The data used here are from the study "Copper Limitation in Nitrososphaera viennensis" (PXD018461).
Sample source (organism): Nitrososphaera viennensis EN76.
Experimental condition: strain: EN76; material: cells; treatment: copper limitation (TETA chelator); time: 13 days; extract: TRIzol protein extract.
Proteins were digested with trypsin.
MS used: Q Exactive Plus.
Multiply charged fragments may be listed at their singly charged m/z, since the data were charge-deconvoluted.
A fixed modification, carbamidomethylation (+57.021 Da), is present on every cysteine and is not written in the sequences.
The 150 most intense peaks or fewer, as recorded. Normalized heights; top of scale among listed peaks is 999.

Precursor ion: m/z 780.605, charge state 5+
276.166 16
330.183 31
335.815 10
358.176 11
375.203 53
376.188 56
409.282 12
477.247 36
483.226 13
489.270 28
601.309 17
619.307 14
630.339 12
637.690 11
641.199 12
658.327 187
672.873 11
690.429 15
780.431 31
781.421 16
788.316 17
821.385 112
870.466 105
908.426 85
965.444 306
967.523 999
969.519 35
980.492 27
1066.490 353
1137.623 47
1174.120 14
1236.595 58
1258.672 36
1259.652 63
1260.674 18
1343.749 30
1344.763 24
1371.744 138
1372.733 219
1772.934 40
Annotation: 276.166 is y2 | 601.309 is y5 | 658.327 is y6 | 821.385 is y7 | 908.426 is y8 | 965.444 is y9 | 483.226 is y9++ | 1066.490 is y10 | 1236.595 is y12 | 1772.934 is y17 | 375.203 is b3 | 1174.120 is y22-NH3++ | 358.176 is b3-NH3 | 1258.672 is b11-H2O | 1259.652 is b11-NH3 | 630.339 is b11-NH3++ | 376.188 is int IFD | 409.282 is int PVVI | 489.270 is int IFDI
Assignment: FNIFDILVGEKGDSDYGKKPVVIQGITGSYGSTHTR
Estimated confidence: 90%
Elemental formula: C175H272N46O55
Theoretical neutral mass: 3897.9901 Da
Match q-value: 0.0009
Source protein: Succinyl-CoA ligase (ADP-forming) alpha subunit (sucD, A0A060HH43)
Measured neutral mass: 3897.989 Da
Residues whose order the peaks leave open: F1-I3, F4-K19, P20-Q24, G25-I26, S32-H34, T35-R36